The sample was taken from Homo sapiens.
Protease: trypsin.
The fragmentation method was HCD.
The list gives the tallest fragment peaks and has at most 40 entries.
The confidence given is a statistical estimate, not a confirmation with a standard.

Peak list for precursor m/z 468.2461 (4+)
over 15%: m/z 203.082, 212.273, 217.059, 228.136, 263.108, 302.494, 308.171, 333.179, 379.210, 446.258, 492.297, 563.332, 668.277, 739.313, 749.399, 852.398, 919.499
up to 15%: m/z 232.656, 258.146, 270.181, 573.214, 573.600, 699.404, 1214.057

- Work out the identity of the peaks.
  333.179 = y3 | 446.258 = y4 | 668.277 = y5 | 739.313 = y6 | 852.398 = y7 | 308.171 = b3 | 379.210 = b4 | 492.297 = b5 | 563.332 = b6 | 749.399 = b8 | 919.499 = b10 | 258.146 = y2-H2O | 228.136 = internal GLG | 270.181 = internal LGV

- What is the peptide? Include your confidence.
  1. VAHALAEGLGVIAC(cys)IGEK 0.90

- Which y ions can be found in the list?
  y3, y4, y5, y6 and y7.

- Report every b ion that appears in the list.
  b3, b4, b5, b6, b8 and b10.